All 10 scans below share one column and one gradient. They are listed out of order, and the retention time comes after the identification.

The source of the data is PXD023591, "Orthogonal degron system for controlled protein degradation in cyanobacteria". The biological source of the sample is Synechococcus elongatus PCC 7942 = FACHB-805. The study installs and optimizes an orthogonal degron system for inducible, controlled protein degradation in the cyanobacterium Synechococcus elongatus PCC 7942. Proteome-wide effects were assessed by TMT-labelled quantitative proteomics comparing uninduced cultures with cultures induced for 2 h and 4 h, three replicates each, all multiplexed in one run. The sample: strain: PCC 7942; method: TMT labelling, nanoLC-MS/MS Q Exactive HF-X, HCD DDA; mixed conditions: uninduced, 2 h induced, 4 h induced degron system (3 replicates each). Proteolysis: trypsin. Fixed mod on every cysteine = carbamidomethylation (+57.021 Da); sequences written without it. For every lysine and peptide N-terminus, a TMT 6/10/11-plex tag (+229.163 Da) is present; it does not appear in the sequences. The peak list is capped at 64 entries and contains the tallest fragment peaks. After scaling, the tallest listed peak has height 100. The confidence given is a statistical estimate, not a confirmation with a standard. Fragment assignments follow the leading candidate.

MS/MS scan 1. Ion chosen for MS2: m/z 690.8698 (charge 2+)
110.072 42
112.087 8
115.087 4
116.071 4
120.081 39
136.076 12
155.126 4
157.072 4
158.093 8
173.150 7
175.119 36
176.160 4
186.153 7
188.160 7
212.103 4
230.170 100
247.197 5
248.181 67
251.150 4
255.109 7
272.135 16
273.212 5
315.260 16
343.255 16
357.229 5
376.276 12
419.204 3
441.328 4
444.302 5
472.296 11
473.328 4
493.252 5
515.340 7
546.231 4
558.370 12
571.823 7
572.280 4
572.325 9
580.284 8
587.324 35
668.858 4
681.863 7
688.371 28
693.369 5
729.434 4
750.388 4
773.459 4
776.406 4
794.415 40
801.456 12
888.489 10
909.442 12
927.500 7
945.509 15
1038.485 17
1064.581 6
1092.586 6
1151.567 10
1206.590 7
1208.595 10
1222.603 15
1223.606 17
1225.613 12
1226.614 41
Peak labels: 230.170 = cleaved tag, 794.415 = y7, 120.081 = immonium F, 175.119 = y1, 587.324 = b3, 688.371 = b4, 1038.485 = y9, 343.255 = b1, 315.260 = a1, 272.135 = y2-NH3, 945.509 = b7, 801.456 = b5, 909.442 = y8, 472.296 = b2, 888.489 = b6, 580.284 = y5, 158.093 = y1-NH3, 112.087 = immonium R-NH3, 681.863 = precursor-H2O^2, 927.500 = b7-H2O, 1092.586 = b8, 1064.581 = a8, 444.302 = a2, 693.369 = y6, 493.252 = y4, 776.406 = y7-H2O, 773.459 = a5, 419.204 = y3-NH3
Sequences that fit:
1. LEDTISGFNR | very high
Recorded at 55.4 min

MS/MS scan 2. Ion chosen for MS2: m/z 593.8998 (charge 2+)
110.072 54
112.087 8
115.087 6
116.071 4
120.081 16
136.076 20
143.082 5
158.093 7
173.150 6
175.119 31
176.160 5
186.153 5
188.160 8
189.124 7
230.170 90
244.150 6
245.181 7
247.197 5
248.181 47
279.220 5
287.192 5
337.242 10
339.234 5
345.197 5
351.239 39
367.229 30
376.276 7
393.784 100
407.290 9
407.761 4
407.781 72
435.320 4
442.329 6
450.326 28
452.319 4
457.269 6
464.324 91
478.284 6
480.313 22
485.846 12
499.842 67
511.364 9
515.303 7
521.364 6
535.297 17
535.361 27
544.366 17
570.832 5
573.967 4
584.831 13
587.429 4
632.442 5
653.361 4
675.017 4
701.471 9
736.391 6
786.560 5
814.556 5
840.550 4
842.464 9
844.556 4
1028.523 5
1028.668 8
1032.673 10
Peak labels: 464.324 = b4^2, 230.170 = cleaved tag, 499.842 = b5^2, 535.361 = b6^2, 701.471 = b2, 189.124 = y2, 814.556 = b3, 786.560 = a3, 587.429 = b1
Sequences that fit:
1. KNILAAV | very high
Recorded at 54.0 min

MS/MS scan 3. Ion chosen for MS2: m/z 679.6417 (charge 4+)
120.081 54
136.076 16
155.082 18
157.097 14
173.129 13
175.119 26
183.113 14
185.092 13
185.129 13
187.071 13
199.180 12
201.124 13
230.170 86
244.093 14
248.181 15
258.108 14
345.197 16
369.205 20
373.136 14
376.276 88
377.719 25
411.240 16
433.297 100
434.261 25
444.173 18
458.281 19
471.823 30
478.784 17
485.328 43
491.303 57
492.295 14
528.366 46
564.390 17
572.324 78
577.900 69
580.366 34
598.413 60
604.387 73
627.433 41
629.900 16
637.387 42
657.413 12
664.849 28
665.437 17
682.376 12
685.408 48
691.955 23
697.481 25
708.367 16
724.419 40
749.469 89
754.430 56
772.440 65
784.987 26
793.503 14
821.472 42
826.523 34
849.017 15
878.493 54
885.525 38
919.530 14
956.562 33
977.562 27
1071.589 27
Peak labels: 433.297 = y2, 376.276 = y1, 230.170 = cleaved tag, 572.324 = b3, 772.440 = b5, 754.430 = b5-H2O, 120.081 = immonium F, 878.493 = y7, 685.408 = b4, 821.472 = y6, 637.387 = y4, 724.419 = y5, 885.525 = b6, 580.366 = y3, 956.562 = b7, 1071.589 = b8, 977.562 = y8, 458.281 = b2, 155.082 = internal-GP, 444.173 = internal-ADQE, 345.197 = b1, 411.240 = y6^2, 244.093 = internal-DQ, 183.113 = internal-LS-H2O, 373.136 = internal-DQE, 157.097 = internal-VG, 258.108 = internal-QE, 185.129 = internal-LA, 187.071 = internal-AD, 173.129 = internal-LS-CO, 185.092 = internal-PS, 201.124 = internal-LS, 657.413 = a4
Sequences that fit:
1. DLNLSLADQEALLIVGPSGFGK | very high
Recorded at 104.0 min

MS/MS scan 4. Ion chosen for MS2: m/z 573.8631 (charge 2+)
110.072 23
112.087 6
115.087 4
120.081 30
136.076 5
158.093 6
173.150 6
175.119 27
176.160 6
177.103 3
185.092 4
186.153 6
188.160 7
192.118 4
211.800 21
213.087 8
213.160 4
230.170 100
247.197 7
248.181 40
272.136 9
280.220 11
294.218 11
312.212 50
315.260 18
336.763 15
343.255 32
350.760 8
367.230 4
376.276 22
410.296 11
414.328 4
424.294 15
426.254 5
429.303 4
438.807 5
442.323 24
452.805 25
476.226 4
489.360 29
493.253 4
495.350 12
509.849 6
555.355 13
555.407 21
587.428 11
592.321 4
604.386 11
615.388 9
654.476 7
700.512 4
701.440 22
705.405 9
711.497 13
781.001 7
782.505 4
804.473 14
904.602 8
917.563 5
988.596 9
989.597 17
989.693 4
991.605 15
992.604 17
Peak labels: 230.170 = cleaved tag, 343.255 = b1, 120.081 = immonium F, 175.119 = y1, 442.323 = b2, 555.407 = b3, 315.260 = a1, 804.473 = y7, 711.497 = b5, 705.405 = y6, 272.136 = y2-NH3, 654.476 = b4, 158.093 = y1-NH3, 112.087 = immonium R-NH3, 414.328 = a2, 592.321 = y5, 493.253 = y4, 476.226 = y4-NH3
Sequences that fit:
1. LVLVGFNR | very high
Recorded at 66.0 min

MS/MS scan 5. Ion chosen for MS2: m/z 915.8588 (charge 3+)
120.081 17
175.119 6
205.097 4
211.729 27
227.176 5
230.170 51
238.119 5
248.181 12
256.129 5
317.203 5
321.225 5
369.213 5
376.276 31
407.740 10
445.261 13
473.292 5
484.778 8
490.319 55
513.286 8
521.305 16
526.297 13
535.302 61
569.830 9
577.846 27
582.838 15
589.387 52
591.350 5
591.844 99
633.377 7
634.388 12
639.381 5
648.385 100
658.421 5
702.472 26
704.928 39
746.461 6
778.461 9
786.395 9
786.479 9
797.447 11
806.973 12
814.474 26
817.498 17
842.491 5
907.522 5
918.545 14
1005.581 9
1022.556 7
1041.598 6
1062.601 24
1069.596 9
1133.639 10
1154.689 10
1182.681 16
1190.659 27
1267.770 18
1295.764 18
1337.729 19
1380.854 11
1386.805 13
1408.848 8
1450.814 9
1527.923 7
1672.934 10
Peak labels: 648.385 = b10^2, 591.844 = b9^2, 535.302 = b8^2, 490.319 = y2, 589.387 = y3, 230.170 = cleaved tag, 704.928 = b11^2, 376.276 = y1, 1190.659 = y10, 702.472 = y4, 814.474 = b5, 1062.601 = y8, 1337.729 = y11, 1295.764 = b10, 1267.770 = a10, 817.498 = y5, 120.081 = immonium F, 1182.681 = b9, 582.838 = b9-H2O^2, 918.545 = y6, 526.297 = b8-H2O^2, 806.973 = b13^2, 1380.854 = a11, 797.447 = b5-NH3, 1154.689 = a9, 407.740 = b5^2, 1133.639 = y9, 1450.814 = y12, 778.461 = b12^2, 786.479 = a5, 1069.596 = b8, 1005.581 = y7, 1408.848 = b11, 484.778 = b7^2, 1022.556 = b18^2, 1041.598 = a8, 473.292 = y2-NH3, 842.491 = b14^2, 256.129 = internal-PGT, 369.213 = internal-PGTL, 639.381 = b10-H2O^2, 227.176 = internal-LL, 238.119 = internal-PGT-H2O, 205.097 = internal-FG
Sequences that fit:
1. RTQAQPGTLLLFGAGSTDIVNK | very high
Recorded at 68.8 min

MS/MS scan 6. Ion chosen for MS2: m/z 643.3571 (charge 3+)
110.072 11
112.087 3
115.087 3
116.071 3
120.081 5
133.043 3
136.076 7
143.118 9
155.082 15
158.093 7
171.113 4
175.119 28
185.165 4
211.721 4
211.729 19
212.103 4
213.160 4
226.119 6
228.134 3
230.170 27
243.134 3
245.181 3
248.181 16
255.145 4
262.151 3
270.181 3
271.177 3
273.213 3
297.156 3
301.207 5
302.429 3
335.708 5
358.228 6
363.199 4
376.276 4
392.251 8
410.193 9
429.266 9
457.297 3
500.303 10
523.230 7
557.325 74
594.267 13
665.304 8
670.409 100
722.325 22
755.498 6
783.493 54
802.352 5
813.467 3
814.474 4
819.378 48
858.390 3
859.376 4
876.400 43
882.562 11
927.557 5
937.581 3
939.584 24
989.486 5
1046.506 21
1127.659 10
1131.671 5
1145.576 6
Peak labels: 670.409 = b6, 557.325 = b5, 783.493 = b7, 819.378 = y8, 876.400 = y9, 175.119 = y1, 230.170 = cleaved tag, 939.584 = b9, 722.325 = y7, 1046.506 = y11, 155.082 = internal-GP, 594.267 = y5, 882.562 = b8, 500.303 = b4, 410.193 = y8^2, 143.118 = internal-GI-CO, 429.266 = b3, 665.304 = y6, 158.093 = y1-NH3, 523.230 = y4, 1145.576 = y12, 358.228 = b2, 755.498 = a7, 226.119 = internal-PGA, 301.207 = b1, 989.486 = y10, 802.352 = y8-NH3, 185.165 = internal-LV-CO, 212.103 = internal-GPG, 859.376 = y9-NH3, 213.160 = internal-LV, 171.113 = internal-GI, 363.199 = y3, 112.087 = immonium R-NH3, 297.156 = internal-PGAA, 262.151 = y2, 858.390 = y9-H2O, 133.043 = immonium C(cam), 273.213 = a1, 270.181 = internal-LVG, 228.134 = internal-GIG
Sequences that fit:
1. AGAAGILVGIGPGAACTSR | very high
Recorded at 64.0 min

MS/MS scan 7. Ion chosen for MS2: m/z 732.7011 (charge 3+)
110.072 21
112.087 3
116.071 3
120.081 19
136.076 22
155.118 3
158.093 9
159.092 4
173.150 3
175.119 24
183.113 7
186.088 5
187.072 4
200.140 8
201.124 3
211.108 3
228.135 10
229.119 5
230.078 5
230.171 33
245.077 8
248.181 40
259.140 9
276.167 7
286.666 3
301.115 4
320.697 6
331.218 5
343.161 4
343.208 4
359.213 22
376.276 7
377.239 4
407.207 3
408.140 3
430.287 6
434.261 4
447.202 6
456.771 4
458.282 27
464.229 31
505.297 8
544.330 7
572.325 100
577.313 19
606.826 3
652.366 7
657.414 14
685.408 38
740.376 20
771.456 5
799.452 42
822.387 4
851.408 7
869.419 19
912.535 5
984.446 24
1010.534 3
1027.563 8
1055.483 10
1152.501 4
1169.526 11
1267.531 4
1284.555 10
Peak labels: 572.325 = b3, 799.452 = b5, 685.408 = b4, 230.171 = cleaved tag, 464.229 = y4, 458.282 = b2, 175.119 = y1, 984.446 = y8, 359.213 = b1, 136.076 = immonium Y, 740.376 = y6, 577.313 = y5, 869.419 = y7, 657.414 = a4, 1169.526 = y10, 1284.555 = y11, 1055.483 = y9, 228.135 = internal-NI, 259.140 = y2-NH3, 158.093 = y1-NH3, 245.077 = internal-DE, 1027.563 = b7, 200.140 = internal-NI-CO, 276.167 = y2, 851.408 = y7-H2O, 544.330 = a3, 447.202 = y4-NH3, 430.287 = a2, 771.456 = a5, 912.535 = b6, 331.218 = a1, 186.088 = internal-NA, 230.078 = internal-DN, 229.119 = internal-LD, 301.115 = internal-DNA, 1267.531 = y11-NH3, 187.072 = internal-AD, 343.161 = internal-NLD, 1152.501 = y10-NH3, 1010.534 = b7-NH3, 408.140 = internal-DEY, 201.124 = internal-LD-CO, 112.087 = immonium R-NH3, 407.207 = y3
Sequences that fit:
1. EVNINLDNADEYIGMTR | very high
Recorded at 75.8 min

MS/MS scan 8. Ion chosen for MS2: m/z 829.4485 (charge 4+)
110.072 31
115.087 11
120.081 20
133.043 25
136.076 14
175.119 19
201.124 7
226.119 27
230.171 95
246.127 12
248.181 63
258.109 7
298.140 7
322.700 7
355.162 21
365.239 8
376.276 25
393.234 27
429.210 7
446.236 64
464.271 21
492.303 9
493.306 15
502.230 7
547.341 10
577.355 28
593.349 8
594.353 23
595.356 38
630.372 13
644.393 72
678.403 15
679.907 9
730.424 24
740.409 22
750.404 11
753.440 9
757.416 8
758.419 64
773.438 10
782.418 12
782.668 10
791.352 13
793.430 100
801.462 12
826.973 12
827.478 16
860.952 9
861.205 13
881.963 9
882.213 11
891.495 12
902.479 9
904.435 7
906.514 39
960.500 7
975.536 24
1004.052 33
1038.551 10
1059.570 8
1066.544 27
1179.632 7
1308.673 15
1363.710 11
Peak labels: 793.430 = b5, 230.171 = cleaved tag, 644.393 = y4, 906.514 = b6, 1004.052 = y13^2, 577.355 = b3, 1066.544 = b7, 226.119 = internal-PQ, 393.234 = b1, 376.276 = y1, 133.043 = immonium C(cam), 355.162 = internal-EPQ, 464.271 = b2, 120.081 = immonium F, 827.478 = y10^2 iso1, 678.403 = b4, 1308.673 = b9, 136.076 = immonium Y, 630.372 = y7^2, 826.973 = y10^2, 891.495 = y11^2, 547.341 = y3, 773.438 = y5, 1038.551 = a7, 753.440 = y9^2, 679.907 = y8^2, 902.479 = y6, 365.239 = a1, 1059.570 = y14-H2O^2, 258.109 = internal-QE, 322.700 = y4^2, 502.230 = internal-DLCL, 1179.632 = b8
Sequences that fit:
1. YALTDLCLEPQEFFVKEEPGNK | very high
Recorded at 86.0 min

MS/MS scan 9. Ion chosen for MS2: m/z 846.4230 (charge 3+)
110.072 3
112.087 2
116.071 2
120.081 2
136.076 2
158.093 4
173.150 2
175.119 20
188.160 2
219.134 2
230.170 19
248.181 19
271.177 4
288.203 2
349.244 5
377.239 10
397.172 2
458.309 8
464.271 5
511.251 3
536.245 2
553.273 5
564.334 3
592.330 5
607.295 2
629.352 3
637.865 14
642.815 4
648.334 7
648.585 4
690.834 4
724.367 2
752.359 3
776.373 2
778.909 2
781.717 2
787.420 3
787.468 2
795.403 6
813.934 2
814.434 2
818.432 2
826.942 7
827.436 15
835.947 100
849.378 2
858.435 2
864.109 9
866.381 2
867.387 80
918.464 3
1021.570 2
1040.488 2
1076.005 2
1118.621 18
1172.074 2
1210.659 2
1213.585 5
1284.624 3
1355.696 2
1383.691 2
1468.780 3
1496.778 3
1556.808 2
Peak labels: 835.947 = y15^2, 867.387 = b5, 175.119 = y1, 230.170 = cleaved tag, 1118.621 = y10, 827.436 = y15-NH3^2, 637.865 = y11^2, 377.239 = b1, 458.309 = y4, 826.942 = y15-H2O^2, 464.271 = b2, 592.330 = b3, 349.244 = a1, 553.273 = internal-PPSDR, 271.177 = y2-NH3, 158.093 = y1-NH3, 752.359 = b4, 787.420 = y14^2, 629.352 = y11-NH3^2, 564.334 = a3, 397.172 = internal-DPPS, 1021.570 = y9, 112.087 = immonium R-NH3, 1040.488 = b16^2, 778.909 = y14-NH3^2, 288.203 = y2, 724.367 = a4, 1556.808 = y14-NH3, 787.468 = y7, 1076.005 = b17^2, 849.378 = b5-H2O, 120.081 = immonium F
Sequences that fit:
1. FSQCDPPSDRPSFTVEAVLR | very high
Recorded at 62.8 min

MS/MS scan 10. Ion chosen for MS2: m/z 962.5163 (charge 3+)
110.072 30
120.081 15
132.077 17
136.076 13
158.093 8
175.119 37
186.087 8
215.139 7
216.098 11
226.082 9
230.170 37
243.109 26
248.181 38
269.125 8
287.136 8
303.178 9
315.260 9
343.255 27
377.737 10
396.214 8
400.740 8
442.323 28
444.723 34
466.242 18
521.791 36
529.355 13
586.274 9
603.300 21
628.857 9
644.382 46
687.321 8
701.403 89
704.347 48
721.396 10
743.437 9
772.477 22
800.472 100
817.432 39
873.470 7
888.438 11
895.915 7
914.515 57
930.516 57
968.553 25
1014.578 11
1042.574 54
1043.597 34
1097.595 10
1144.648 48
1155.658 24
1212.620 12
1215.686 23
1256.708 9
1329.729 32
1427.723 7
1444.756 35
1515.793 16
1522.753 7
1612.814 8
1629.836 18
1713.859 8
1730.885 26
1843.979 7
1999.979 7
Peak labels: 800.472 = b6, 701.403 = b5, 914.515 = b7, 930.516 = y7, 1042.574 = b8, 704.347 = y5, 1144.648 = y9, 644.382 = b4, 817.432 = y6, 175.119 = y1, 230.170 = cleaved tag, 1444.756 = y12, 1043.597 = y8, 1329.729 = y11, 110.072 = immonium H, 442.323 = b2, 343.255 = b1, 243.109 = internal-NQ, 1730.885 = y15, 1155.658 = b9, 1215.686 = y10, 772.477 = a6, 603.300 = y4, 1629.836 = y14, 466.242 = y3, 1515.793 = y13, 529.355 = b3, 136.076 = immonium Y, 216.098 = internal-TN, 1014.578 = a8, 315.260 = a1, 586.274 = y4-NH3, 303.178 = y2, 1256.708 = b10, 186.087 = internal-NA, 287.136 = internal-TNA, 1612.814 = y14-NH3, 158.093 = y1-NH3, 1713.859 = y15-NH3, 687.321 = y5-NH3, 269.125 = internal-TNA-H2O, 1843.979 = y16, 215.139 = internal-LT, 1427.723 = y12-NH3
Sequences that fit:
1. IVSDGVNQLTNADNATILITHYQR | very high
Recorded at 73.8 min